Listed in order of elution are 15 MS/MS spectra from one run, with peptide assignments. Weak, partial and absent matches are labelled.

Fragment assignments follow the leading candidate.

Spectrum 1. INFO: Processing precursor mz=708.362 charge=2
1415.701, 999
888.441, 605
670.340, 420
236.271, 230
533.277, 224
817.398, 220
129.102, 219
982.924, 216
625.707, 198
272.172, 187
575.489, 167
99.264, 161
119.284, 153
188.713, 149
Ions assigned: 272.17 -> y_2; 533.28 -> y_4; 670.34 -> y_5; 817.40 -> y_6; 888.44 -> y_7; 1415.70 -> p
Leading candidate: KGNDIAFHFNPR
Confidence in the match: 0.90
PTMs: none

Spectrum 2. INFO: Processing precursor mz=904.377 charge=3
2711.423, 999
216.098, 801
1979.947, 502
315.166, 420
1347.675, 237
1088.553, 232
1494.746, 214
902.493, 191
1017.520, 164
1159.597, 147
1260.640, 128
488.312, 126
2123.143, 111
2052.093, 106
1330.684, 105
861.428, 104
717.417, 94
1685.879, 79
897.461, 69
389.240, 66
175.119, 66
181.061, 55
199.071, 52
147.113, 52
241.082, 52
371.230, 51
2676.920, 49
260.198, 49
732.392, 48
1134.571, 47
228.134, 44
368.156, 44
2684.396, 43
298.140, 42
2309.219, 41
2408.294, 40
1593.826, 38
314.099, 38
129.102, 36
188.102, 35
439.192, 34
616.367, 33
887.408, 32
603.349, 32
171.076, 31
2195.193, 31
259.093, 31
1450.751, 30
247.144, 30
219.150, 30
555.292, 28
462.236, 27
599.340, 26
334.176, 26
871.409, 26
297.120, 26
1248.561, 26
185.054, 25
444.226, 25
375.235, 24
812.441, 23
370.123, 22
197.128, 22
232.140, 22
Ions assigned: 175.12 -> y_1; 375.24 -> y_3; 488.31 -> y_4; 603.35 -> y_5; 732.39 -> y_6; 861.43 -> y_7; 1248.56 -> y_10; 185.05 -> b_2-H2O; 314.10 -> b_3-H2O
Leading candidate: DSETVDDKGEEEEEEEEEDLTVR
Confidence in the match: 0.90
PTMs: none | Protein match: Protein RRP5 homolog (Pdcd11, D3ZNI3)
Probable second peptide in the scan: SQVFSTAADGQTQVEIK (2+, m/z 904.95): 147.11 -> y_1; 216.10 -> b_2; 260.20 -> y_2; 315.17 -> b_3; 389.24 -> y_3; 462.24 -> b_4; 616.37 -> y_5; 717.42 -> y_6; 902.49 -> y_8; 1017.52 -> y_9; 1088.55 -> y_10; 1159.60 -> y_11; 1260.64 -> y_12; 1347.68 -> y_13; 1494.75 -> y_14

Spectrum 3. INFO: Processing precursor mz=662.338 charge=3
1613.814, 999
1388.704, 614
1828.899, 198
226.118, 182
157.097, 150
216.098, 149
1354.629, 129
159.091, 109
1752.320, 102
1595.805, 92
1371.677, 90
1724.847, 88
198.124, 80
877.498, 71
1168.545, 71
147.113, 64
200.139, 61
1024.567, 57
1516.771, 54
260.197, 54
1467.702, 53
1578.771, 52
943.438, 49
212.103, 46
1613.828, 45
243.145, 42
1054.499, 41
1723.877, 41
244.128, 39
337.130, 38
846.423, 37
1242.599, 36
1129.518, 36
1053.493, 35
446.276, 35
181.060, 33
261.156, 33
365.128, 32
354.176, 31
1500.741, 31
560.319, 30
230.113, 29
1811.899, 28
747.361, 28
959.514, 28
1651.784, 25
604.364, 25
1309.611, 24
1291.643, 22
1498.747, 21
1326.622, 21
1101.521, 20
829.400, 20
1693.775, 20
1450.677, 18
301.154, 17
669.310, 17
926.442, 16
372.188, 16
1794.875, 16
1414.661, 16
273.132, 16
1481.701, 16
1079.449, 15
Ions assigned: 147.11 -> y_1; 260.20 -> y_2; 446.28 -> y_3; 560.32 -> y_4; 1291.64 -> y_10; 1388.70 -> y_11; 1516.77 -> y_12; 1613.81 -> y_13; 1828.90 -> y_15; 157.10 -> b_2; 244.13 -> b_3; 372.19 -> b_4; 1371.68 -> y_11-NH3; 1498.75 -> y_12-H2O; 1595.81 -> y_13-H2O; 1723.88 -> y_14-H2O; 1724.85 -> y_14-NH3; 1811.90 -> y_15-NH3; 226.12 -> b_3-H2O; 354.18 -> b_4-H2O; 216.10 -> SQ internal; 159.09 -> imm W
Leading candidate: GVSQPQPGRENFQNWLK
Confidence in the match: 0.99
PTMs: none | Protein match: Transgelin-2 (Tagln2, Q5XFX0)
Probable second peptide in the scan: ASAAFSSVGSVITK (2+, m/z 662.86): 230.11 -> b_3; 604.36 -> y_6; 877.50 -> y_9; 1024.57 -> y_10

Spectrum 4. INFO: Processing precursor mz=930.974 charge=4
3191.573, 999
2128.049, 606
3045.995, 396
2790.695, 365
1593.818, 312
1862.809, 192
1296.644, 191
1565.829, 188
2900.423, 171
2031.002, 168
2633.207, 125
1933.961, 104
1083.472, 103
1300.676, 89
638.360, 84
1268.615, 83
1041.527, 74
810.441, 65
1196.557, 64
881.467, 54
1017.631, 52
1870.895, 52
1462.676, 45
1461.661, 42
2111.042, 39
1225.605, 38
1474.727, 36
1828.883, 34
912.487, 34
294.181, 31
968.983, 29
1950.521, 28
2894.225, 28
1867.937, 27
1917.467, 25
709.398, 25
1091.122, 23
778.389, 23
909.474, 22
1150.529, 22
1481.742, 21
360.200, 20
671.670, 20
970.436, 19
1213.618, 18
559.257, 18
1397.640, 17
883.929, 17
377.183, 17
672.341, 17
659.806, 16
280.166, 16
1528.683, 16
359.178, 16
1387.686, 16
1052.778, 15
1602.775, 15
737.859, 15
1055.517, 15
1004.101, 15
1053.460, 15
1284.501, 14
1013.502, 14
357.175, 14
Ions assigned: 638.36 -> y_6; 709.40 -> y_7; 810.44 -> y_8; 881.47 -> y_9; 1300.68 -> y_14; 1387.69 -> y_15; 1474.73 -> y_16; 737.86 -> y_16^2+; 1602.78 -> y_17; 1933.96 -> y_20; 2031.00 -> y_21; 2128.05 -> y_22; 357.18 -> b_3; 912.49 -> b_8; 1041.53 -> b_9; 1225.61 -> b_11; 1296.64 -> b_12; 1593.82 -> b_15; 2111.04 -> y_22-NH3; 1055.52 -> y_22-H2O^2+; 1867.94 -> b_18-NH3; 1565.83 -> a_15
Leading candidate: DLQQSIAREPSAPSIPPPAYQSSPAGGHATAPTPAPR
Confidence in the match: 0.90
PTMs: none | Protein match: Programmed cell death 6-interacting protein (Pdcd6ip, Q9QZA2)

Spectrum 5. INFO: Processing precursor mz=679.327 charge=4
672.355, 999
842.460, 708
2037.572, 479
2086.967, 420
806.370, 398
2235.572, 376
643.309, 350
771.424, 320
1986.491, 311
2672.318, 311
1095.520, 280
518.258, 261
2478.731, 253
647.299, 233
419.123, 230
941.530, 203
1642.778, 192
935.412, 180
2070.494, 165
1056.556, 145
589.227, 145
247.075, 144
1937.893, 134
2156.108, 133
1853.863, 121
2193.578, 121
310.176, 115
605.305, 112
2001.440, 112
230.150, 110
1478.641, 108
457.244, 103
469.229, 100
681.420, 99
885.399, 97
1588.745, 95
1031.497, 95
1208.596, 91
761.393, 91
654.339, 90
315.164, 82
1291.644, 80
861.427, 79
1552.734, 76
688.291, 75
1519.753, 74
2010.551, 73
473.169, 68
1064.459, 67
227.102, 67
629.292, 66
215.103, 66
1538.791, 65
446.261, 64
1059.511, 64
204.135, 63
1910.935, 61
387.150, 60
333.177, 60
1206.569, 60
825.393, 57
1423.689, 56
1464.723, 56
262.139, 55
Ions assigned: 204.14 -> y_2; 518.26 -> y_5; 647.30 -> y_6; 861.43 -> y_8; 605.31 -> b_5; 825.39 -> b_7; 1059.51 -> b_9; 1206.57 -> b_10; 1853.86 -> b_16; 315.16 -> y_3-NH3; 629.29 -> y_6-H2O; 1937.89 -> b_17-NH3
Leading candidate: LRGYDYGPHFQGVYEATLEGEQGK
Confidence in the match: 0.90
PTMs: none | Protein match: Fatty acid synthase (Fasn, P12785)
Probable second peptide in the scan: TKPIWTRNPDDITNEEYGEFYK (4+, m/z 679.83): 230.15 -> b_2; 310.18 -> y_2; 457.24 -> y_3; 643.31 -> y_5; 806.37 -> y_6; 935.41 -> y_7; 1064.46 -> y_8; 1538.79 -> b_13; 1910.94 -> b_16

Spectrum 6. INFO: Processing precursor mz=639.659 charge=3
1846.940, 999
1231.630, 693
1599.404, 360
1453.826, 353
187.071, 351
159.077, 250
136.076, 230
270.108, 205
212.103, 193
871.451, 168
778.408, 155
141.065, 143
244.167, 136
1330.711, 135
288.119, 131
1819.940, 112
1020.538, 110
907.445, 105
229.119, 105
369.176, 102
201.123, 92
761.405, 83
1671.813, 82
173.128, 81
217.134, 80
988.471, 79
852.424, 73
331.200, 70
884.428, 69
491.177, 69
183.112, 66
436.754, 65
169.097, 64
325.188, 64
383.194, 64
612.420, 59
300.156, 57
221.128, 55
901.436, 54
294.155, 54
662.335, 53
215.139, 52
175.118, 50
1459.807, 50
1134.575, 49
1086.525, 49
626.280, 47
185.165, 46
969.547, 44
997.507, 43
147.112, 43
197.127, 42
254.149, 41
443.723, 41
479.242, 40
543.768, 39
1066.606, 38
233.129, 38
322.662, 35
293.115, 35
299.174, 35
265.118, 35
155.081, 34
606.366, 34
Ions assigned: 147.11 -> y_1; 244.17 -> y_2; 331.20 -> y_3; 606.37 -> y_5; 778.41 -> y_7; 907.45 -> y_8; 1020.54 -> y_9; 1134.58 -> y_10; 1231.63 -> y_11; 1330.71 -> y_12; 187.07 -> b_2; 300.16 -> b_3; 159.08 -> a_2; 270.11 -> DAT-H2O internal; 288.12 -> DAT internal; 325.19 -> PNL internal; 626.28 -> PNLEGD internal
Leading candidate: GELDATVPNLEGDFKSPK
Confidence in the match: 0.99
PTMs: none

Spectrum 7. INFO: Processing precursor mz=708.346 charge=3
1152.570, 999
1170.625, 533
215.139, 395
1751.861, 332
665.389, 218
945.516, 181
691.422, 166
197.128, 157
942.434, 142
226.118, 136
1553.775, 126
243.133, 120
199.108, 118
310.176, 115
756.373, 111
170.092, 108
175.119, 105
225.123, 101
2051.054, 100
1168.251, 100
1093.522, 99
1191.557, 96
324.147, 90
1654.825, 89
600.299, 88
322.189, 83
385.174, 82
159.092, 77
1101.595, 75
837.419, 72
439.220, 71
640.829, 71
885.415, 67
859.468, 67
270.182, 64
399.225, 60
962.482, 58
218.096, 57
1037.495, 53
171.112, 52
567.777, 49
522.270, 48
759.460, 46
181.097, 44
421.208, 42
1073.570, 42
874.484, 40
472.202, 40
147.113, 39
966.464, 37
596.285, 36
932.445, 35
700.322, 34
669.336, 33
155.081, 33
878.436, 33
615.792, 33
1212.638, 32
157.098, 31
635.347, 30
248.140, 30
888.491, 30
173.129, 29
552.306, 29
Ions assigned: 175.12 -> y_1; 322.19 -> y_2; 226.12 -> y_3^2+; 522.27 -> y_4; 669.34 -> y_5; 756.37 -> y_6; 885.42 -> y_7; 942.43 -> y_8; 1152.57 -> y_10; 640.83 -> y_11^2+; 1553.78 -> y_14; 1654.83 -> y_15; 1751.86 -> y_16; 243.13 -> b_2; 1037.50 -> y_9-H2O; 567.78 -> y_10-H2O^2+; 932.45 -> y_17-NH3^2+; 225.12 -> b_2-H2O; 966.46 -> b_18-NH3^2+; 215.14 -> a_2; 171.11 -> LG internal; 181.10 -> PT-H2O internal; 199.11 -> PT internal; 385.17 -> PTAD internal; 472.20 -> PTADS internal; 600.30 -> PTADSK internal
Leading candidate: ELEPTADSKPLGESFAEFR
Confidence in the match: 0.99
PTMs: none | Protein match: Synergin gamma (Synrg, Q9JKC9)

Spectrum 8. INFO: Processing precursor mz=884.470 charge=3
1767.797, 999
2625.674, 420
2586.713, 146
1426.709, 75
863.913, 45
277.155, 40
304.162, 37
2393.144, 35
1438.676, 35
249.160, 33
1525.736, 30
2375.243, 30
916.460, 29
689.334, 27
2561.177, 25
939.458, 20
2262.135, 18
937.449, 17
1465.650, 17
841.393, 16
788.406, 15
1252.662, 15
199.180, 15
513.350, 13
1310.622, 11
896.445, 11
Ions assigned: 304.16 -> y_2; 689.33 -> y_5; 788.41 -> y_6; 916.46 -> y_7; 1426.71 -> y_12; 2375.24 -> y_21; 277.16 -> b_2; 249.16 -> a_2
Leading candidate: IYITLTGVHQVPAENVQVHFTER
Confidence in the match: 0.90
PTMs: none | Protein match: Calcyclin-binding protein (Cacybp, Q6AYK6)

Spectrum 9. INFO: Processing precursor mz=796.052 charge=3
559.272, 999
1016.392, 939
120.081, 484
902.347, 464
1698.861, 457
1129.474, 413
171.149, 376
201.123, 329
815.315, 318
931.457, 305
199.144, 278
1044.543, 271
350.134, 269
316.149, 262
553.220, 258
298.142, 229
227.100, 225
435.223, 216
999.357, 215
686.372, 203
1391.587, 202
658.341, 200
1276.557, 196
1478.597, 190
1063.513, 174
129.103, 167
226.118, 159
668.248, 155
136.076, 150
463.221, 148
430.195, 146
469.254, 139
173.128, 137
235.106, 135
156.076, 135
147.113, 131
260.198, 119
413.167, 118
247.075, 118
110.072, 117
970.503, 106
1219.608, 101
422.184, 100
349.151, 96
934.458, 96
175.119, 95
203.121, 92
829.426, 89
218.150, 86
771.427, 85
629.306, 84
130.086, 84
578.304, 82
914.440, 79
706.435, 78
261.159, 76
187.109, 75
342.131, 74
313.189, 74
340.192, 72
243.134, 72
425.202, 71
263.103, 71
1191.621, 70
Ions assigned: 147.11 -> y_1; 260.20 -> y_2; 686.37 -> y_6; 1698.86 -> y_15; 129.10 -> y_1-H2O; 130.09 -> y_1-NH3; 578.30 -> y_10-H2O^2+
Leading candidate: GDMDVAVPEIEGEMKVPDVDIK
Confidence in the match: 0.60
Probable second peptide in the scan: ISDFLNSFDMSC(+57.02)R (2+, m/z 796.35): 175.12 -> y_1; 201.12 -> b_2; 316.15 -> b_3; 422.18 -> y_3; 463.22 -> b_4; 553.22 -> y_4; 668.25 -> y_5; 815.32 -> y_6; 902.35 -> y_7; 1016.39 -> y_8; 1129.47 -> y_9; 1478.60 -> y_12

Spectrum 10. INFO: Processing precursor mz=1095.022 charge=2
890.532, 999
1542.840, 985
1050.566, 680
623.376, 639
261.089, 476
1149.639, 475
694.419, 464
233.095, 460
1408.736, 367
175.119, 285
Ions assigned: 623.38 -> y_5; 694.42 -> y_6; 890.53 -> y_8; 1050.57 -> y_9; 1149.64 -> y_10; 1408.74 -> y_12; 261.09 -> b_2; 233.10 -> a_2
Leading candidate: EMFGSGTAC(+57.02)VVC(+57.02)PVASILYK
Confidence in the match: 0.90
PTMs: carbamidomethylation on C9 and carbamidomethylation on C12

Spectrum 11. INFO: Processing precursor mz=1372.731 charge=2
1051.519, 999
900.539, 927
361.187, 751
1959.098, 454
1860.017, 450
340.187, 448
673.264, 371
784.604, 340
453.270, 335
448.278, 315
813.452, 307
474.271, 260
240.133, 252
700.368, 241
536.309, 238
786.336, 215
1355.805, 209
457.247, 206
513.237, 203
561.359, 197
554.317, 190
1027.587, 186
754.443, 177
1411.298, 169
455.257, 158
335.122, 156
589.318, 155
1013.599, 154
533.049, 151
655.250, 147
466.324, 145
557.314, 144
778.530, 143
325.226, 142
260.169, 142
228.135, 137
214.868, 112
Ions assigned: 1051.52 -> y_9; 1860.02 -> y_17; 1959.10 -> y_18; 673.26 -> b_7; 786.34 -> b_8; 1027.59 -> y_19-H2O^2+; 655.25 -> b_7-H2O; 228.14 -> GGI internal; 240.13 -> PAA internal
Leading candidate: SGEC(+57.02)PAAIVGGINLLLKPNTSVQFMK
Confidence in the match: 0.60

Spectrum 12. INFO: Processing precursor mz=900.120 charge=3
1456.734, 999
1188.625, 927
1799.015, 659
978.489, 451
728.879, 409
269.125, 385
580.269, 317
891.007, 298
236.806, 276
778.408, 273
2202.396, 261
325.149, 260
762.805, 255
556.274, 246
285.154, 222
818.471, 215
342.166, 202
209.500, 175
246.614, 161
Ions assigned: 580.27 -> y_4; 778.41 -> y_6; 978.49 -> y_8; 1188.63 -> y_10; 1456.73 -> y_13; 728.88 -> y_13^2+; 556.27 -> b_7; 325.15 -> b_4-H2O; 269.13 -> PGN internal; 285.15 -> AAAA internal
Leading candidate: EAAAAAAAAAVASSEPGNPLEAVVFEER
Confidence in the match: 0.60

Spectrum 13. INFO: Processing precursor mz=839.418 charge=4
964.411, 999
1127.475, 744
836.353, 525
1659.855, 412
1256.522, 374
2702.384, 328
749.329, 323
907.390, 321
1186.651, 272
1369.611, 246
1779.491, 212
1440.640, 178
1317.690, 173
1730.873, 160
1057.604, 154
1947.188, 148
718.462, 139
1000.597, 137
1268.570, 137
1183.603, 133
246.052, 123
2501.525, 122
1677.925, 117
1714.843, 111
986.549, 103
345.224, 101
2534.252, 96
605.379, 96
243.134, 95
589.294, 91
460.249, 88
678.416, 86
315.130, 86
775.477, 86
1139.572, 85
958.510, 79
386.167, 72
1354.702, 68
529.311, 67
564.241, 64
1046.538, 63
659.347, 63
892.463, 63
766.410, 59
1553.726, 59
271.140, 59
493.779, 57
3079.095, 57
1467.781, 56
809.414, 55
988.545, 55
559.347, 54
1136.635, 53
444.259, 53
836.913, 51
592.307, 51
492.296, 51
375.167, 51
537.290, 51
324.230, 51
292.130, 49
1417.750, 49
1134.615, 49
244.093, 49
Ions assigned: 345.22 -> y_3; 460.25 -> y_4; 589.29 -> y_5; 749.33 -> y_6; 375.17 -> y_6^2+; 836.35 -> y_7; 907.39 -> y_8; 964.41 -> y_9; 1127.48 -> y_10; 564.24 -> y_10^2+; 1256.52 -> y_11; 1369.61 -> y_12; 1440.64 -> y_13; 1553.73 -> y_14; 492.30 -> b_5; 605.38 -> b_6; 718.46 -> b_7; 775.48 -> b_8; 1000.60 -> b_11; 1057.60 -> b_12; 529.31 -> b_12^2+; 1186.65 -> b_13; 1317.69 -> b_14; 659.35 -> b_14^2+; 1659.86 -> b_17; 1730.87 -> b_18; 892.46 -> b_19-H2O^2+; 243.13 -> LE internal; 244.09 -> NE internal; 292.13 -> YGA internal; 315.13 -> NEA internal; 386.17 -> NEAA internal
Leading candidate: ILGAHILGPGAGEMVNEAALALEYGASC(+57.02)EDVAR
Confidence in the match: 0.99
PTMs: carbamidomethylation on C28 | Protein match: Dihydrolipoyl dehydrogenase, mitochondrial (Dld, Q6P6R2)

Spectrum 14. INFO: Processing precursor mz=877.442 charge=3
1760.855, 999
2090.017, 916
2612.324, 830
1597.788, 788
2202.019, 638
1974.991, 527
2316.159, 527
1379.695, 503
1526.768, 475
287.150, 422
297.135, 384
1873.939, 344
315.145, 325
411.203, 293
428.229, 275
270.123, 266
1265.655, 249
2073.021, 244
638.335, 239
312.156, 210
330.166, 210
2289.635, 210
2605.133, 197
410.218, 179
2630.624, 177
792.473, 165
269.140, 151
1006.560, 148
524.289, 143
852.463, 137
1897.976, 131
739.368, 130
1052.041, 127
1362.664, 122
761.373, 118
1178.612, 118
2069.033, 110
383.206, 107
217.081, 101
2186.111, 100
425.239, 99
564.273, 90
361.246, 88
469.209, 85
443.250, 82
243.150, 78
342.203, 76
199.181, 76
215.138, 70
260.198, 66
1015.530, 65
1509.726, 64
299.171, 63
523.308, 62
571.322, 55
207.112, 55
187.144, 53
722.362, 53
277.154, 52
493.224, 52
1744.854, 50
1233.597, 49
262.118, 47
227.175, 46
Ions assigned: 260.20 -> y_2; 361.25 -> y_3; 792.47 -> y_6; 1006.56 -> y_8; 1178.61 -> y_10; 1265.66 -> y_11; 1379.70 -> y_12; 1526.77 -> y_13; 1597.79 -> y_14; 1760.86 -> y_15; 1873.94 -> y_16; 1974.99 -> y_17; 2090.02 -> y_18; 2316.16 -> y_20; 315.15 -> b_2; 428.23 -> b_3; 1509.73 -> b_13; 1362.66 -> y_12-NH3; 2073.02 -> y_18-NH3; 2186.11 -> y_19-NH3; 297.14 -> b_2-H2O; 410.22 -> b_3-H2O; 411.20 -> b_3-NH3; 523.31 -> b_4-H2O; 524.29 -> b_4-NH3; 638.34 -> b_5-H2O; 739.37 -> b_6-H2O; 852.46 -> b_7-H2O; 1015.53 -> b_8-H2O; 1233.60 -> b_21-H2O^2+; 287.15 -> a_2; 187.14 -> TL-CO internal; 199.18 -> LI-CO internal; 215.14 -> TL internal; 217.08 -> DT internal; 227.18 -> LI internal; 262.12 -> FN internal; 277.15 -> LY internal; 312.16 -> IDT-H2O internal; 330.17 -> IDT internal; 342.20 -> LID internal; 443.25 -> LIDT internal
Leading candidate: QWLIDTLYAFNSGDVDRFQTLK
Confidence in the match: 0.90
PTMs: none | Protein match: 26S proteasome non-ATPase regulatory subunit 13 (Psmd13, B0BN93)

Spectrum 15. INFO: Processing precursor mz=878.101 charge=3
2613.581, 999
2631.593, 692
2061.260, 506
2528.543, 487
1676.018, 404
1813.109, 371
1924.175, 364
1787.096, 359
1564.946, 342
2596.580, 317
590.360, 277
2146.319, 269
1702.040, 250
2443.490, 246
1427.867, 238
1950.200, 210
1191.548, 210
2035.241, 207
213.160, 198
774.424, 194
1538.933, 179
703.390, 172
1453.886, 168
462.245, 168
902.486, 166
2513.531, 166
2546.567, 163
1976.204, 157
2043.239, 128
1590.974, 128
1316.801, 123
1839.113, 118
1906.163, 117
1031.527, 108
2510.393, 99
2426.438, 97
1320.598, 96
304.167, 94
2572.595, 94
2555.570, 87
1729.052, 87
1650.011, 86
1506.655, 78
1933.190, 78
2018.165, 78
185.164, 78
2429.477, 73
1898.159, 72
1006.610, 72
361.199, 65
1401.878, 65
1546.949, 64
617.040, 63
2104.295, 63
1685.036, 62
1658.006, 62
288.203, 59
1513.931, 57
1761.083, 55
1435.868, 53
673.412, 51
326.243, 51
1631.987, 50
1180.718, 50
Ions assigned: 361.20 -> y_2; 462.25 -> y_3; 703.39 -> y_5; 774.42 -> y_6; 902.49 -> y_7; 1031.53 -> y_8; 1191.55 -> y_9; 1320.60 -> y_10; 1506.66 -> y_12; 213.16 -> b_2; 326.24 -> b_3; 185.16 -> a_2
Leading candidate: VLILDEATSALDAEC(+57.02)EQALQTWR
Confidence in the match: 0.90
PTMs: carbamidomethylation on C15

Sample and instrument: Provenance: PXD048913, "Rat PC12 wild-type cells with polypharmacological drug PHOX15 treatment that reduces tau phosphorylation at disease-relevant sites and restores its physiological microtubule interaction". The sample originates from Rattus norvegicus. The digesting enzyme was trypsin. For these measurements the instrument was Q Exactive.